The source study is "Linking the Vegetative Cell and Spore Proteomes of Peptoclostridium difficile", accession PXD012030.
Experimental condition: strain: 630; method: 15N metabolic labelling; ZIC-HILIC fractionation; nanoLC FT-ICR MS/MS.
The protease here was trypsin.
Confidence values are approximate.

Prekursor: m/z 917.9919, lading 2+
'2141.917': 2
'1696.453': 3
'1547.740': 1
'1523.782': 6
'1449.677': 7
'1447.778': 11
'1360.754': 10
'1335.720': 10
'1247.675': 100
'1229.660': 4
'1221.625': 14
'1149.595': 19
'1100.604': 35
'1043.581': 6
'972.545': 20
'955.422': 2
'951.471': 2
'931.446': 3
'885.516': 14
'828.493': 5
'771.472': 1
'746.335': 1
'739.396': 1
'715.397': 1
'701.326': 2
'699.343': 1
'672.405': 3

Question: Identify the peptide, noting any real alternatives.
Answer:
1. STGAASIFGASGGVLEAALR (prob. 0.99)

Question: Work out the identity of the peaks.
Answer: 672.405 = y6+; 715.397 = y15-H2O++; 771.472 = y7+; 828.493 = y8+; 885.516 = y9+; 972.545 = y10+; 1043.581 = y11+; 1100.604 = y12+; 1229.660 = y13-H2O+; 1247.675 = y13+; 1360.754 = y14+; 1447.778 = y15+

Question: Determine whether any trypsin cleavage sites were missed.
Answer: No missed sites.

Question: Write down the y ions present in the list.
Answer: y6, y7, y8, y9, y10, y11, y12, y13, y14 and y15.